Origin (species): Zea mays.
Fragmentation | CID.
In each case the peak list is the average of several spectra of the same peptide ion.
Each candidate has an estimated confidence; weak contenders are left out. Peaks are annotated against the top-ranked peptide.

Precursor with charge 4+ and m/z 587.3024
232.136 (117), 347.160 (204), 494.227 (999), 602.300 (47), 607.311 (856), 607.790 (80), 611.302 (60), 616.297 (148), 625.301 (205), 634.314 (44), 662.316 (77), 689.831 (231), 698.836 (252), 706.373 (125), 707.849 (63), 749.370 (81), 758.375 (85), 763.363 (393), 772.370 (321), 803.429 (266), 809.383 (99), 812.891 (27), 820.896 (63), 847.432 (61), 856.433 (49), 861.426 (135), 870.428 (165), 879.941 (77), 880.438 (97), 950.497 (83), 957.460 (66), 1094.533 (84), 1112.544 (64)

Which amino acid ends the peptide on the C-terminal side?
Arginine, R.

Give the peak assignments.
y2 +GR at 232.14; y3 +D at 347.16; y4 +F at 494.23; y5 +I at 607.31; y6 +V at 706.37; y7 +P at 803.43; y8 +F at 950.50; y15²⁺ at 879.94; b10 at 1112.54; b11²⁺ +H at 625.30; b12²⁺ +F at 698.84; b13²⁺ +F at 772.37; b14²⁺ +P at 820.90; b15²⁺ +V at 870.43; y13-NH3²⁺ at 758.38; b10-H2O at 1094.53; b11-H2O²⁺ at 616.30; b12-H2O²⁺ at 689.83; b13-H2O²⁺ at 763.36; b15-H2O²⁺ at 861.43; internal PEGQIH at 662.32; y15²⁺ isotope at 880.44

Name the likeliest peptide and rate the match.
  ETQTKPEGQIHFFPVIFDGR | 99%

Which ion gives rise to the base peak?
m/z: 494.227 | Ion: y4 | Description: the last 4 residues (FDGR), charge 1+

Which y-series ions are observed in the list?
y2, y3, y4, y5, y6, y7, y8 and y15.